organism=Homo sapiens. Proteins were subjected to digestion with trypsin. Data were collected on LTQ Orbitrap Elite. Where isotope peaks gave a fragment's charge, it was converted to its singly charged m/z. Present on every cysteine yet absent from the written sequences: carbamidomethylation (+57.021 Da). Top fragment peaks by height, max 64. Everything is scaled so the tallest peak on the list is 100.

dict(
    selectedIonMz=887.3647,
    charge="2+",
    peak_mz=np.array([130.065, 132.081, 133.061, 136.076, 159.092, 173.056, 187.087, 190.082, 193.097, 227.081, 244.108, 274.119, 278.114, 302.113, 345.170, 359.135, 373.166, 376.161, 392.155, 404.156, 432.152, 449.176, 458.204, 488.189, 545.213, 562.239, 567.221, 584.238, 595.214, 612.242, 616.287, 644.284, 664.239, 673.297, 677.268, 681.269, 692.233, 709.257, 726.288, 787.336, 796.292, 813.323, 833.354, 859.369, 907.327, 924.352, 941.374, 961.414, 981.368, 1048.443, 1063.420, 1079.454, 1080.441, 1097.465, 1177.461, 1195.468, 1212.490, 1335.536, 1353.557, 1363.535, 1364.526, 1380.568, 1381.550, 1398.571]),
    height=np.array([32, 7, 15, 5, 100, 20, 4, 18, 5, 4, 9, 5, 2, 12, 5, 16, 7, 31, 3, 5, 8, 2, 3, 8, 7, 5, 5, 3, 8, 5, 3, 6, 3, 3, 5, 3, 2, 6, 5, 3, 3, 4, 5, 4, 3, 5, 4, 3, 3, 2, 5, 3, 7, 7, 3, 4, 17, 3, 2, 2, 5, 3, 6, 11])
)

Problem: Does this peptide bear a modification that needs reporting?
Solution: No, none.

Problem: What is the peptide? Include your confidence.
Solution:
  GYGGNYNSQGVDWWGN - 99%

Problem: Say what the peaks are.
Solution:
133.061: y1
136.076: imm. Y
159.092: imm. W
173.056: y2-NH3
190.082: y2
193.097: a2
244.108: internal-WG
274.119: internal-DW-CO
278.114: b3
302.113: internal-DW
345.170: internal-WW-CO
359.135: y3-NH3
373.166: internal-WW
376.161: y3
392.155: internal-NYN
432.152: b5-NH3
449.176: b5
458.204: internal-GVDW
488.189: internal-DWW
545.213: y4-NH3
562.239: y4
595.214: b6-NH3
612.242: b6
677.268: y5
709.257: b7-NH3
726.288: b7
796.292: b8-NH3
813.323: b8
833.354: y7
924.352: b9-NH3
941.374: b9
961.414: y8
981.368: b10-NH3
1048.443: y9
1079.454: b11-H2O
1080.441: b11-NH3
1097.465: b11
1195.468: b12-NH3
1212.490: b12
1380.568: b13-H2O
1381.550: b13-NH3
1398.571: b13

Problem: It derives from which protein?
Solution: ATP-dependent RNA helicase DDX3X (DDX3X, O00571), residues 647 to 662; it is shared, with other genes numbering 1.

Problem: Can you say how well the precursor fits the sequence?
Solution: Expected m/z 887.3662; deviation -1.7 ppm.